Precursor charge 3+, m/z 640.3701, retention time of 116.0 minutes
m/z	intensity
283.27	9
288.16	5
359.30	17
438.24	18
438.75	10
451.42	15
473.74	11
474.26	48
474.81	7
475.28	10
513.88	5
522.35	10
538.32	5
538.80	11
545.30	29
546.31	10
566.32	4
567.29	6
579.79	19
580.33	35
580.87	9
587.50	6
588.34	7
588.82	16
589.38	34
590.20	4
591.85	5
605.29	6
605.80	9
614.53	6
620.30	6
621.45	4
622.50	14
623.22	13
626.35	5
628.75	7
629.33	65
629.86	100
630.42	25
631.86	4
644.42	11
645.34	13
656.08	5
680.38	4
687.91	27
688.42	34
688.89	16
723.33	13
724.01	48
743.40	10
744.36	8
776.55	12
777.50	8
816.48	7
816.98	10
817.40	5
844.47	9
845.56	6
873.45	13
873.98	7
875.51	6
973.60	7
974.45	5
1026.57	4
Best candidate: [+304.2071]-MLINVAETVVADALR
Confidence: 99%
Elemental formula: C78[13C]7H148N20[15N]2O25S; Calculated monoisotopic mass: 1918.0882 Da; Precursor error: +0.1 ppm; Intensity explained: 36%; Bond coverage: 11 of 14; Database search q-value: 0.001; Order not fixed by the main ion series: M1-I3, L14-R15
Fragment annotation: y2 = 288.16, y3 = 359.30, y4 = 474.26, b7^2 = 538.32, y5 = 545.30, y5 iso1 = 546.31, b8^2 = 588.82, y6-H2O = 626.35, y12^2 = 629.33, y6 = 644.42, b10^2 = 687.91, b11^2 = 723.33, y7 = 743.40, b4 = 776.55, b4 iso1 = 777.50, b13^2 = 816.48, y8 = 844.47, y8 iso1 = 845.56, b5 = 875.51, y9 = 973.60, y9 iso1 = 974.45, y10-H2O = 1026.57

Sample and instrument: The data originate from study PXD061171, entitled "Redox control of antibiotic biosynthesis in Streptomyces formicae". The sample originates from Streptomyces formicae. Recorded for this sample: material: whole-cell biomass; medium: SFM agar; time: 5 days growth. The sample was digested using trypsin. Fragmentation was carried out by CID, with Orbitrap Eclipse as the instrument. The fragment scans are low resolution (about ±0.5 m/z).